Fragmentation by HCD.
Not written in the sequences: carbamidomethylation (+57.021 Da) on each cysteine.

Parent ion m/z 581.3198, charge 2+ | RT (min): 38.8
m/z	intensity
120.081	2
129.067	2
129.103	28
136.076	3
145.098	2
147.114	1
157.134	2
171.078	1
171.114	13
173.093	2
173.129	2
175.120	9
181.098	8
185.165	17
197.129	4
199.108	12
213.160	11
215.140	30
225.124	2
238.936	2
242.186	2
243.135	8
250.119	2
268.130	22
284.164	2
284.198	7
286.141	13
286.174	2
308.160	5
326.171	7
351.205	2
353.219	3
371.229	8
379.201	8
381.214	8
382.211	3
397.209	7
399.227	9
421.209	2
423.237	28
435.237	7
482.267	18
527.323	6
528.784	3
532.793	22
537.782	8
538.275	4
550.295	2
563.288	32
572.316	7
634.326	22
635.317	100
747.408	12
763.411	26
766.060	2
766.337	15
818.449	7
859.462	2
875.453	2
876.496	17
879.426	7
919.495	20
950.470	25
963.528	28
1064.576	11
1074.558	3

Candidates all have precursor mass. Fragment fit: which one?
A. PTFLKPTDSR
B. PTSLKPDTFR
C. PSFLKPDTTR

Answer: B, PTSLKPDTFR. The b and y ions that match come to 6 for A, 14 for B and 3 for C.

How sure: almost certain, 99%
Peaks accounted for:
  120.081 imm F
  171.114 a2
  175.120 y1
  181.098 b2-18
  199.108 b2
  242.186 internal LK
  268.130 b3-18
  286.141 b3
  371.229 a4
  381.214 b4-18
  382.211 y6^2
  399.227 b4
  423.237 y3
  482.267 y8^2
  527.323 b5
  532.793 y9^2
  572.316 precursor-18^2
  635.317 y5
  763.411 y6
  859.462 y7-17
  876.496 y7
  963.528 y8
  1064.576 y9